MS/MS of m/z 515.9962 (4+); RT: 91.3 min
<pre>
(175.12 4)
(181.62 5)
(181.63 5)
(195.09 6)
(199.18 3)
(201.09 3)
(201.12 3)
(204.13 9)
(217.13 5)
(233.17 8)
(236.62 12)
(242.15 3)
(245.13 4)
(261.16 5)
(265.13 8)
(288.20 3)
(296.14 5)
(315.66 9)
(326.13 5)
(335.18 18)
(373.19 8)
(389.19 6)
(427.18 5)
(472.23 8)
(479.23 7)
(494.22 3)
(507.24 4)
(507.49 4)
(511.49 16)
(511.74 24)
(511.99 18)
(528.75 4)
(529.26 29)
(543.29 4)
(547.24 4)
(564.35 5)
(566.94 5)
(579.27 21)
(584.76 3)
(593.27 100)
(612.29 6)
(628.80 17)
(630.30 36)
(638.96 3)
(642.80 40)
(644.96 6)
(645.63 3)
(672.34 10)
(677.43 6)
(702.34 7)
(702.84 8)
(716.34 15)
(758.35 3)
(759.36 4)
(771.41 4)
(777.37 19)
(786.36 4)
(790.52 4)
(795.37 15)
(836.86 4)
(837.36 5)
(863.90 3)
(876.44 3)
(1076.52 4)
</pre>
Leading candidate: FLSQPFQVAEVFTGHMGK, carrying a calcium ion in place of two protons (+37.947 Da) at an undetermined site
Est. probability: 0.40
Competing matches: none
Fragment annotation:
| m/z | ion |
|---|---|
| 204.13 | y2 |
| 335.18 | y3 |
| 472.23 | y4 |
| 236.62 | y4^2 |
| 529.26 | y5 |
| 265.13 | y5^2 |
| 630.30 | y6 |
| 315.66 | y6^2 |
| 777.37 | y7 |
| 389.19 | y7^2 |
| 876.44 | y8 |
| 479.23 | y17^4 |
| 261.16 | b2 |
| 863.90 | b15^2 |
| 612.29 | y6-H2O |
| 759.36 | y7-H2O |
| 233.17 | a2 |
| 511.49 | precursor-H2O^4 |
| 511.74 | precursor-NH3^4 |
| 296.14 | internal TGH |
| 326.13 | internal GHM |
| 373.19 | internal QPF |
| 427.18 | internal TGHM |
| 543.29 | internal PFQVA |
| 511.99 | precursor-NH3^4 isotope |

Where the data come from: The analysed material came from Cricetulus griseus. The sample: strain: CHO-K1GS (non-antibody producing); material: cell pellet; medium: CD FortiCHO with 4 mM L-glutamine; treatment: cycloheximide before harvest; dose: 100 µg/ml for 5 min; time: 96 h (exponential phase). Peptides were produced with trypsin as the protease. Which instrument and fragmentation? Orbitrap Eclipse and HCD.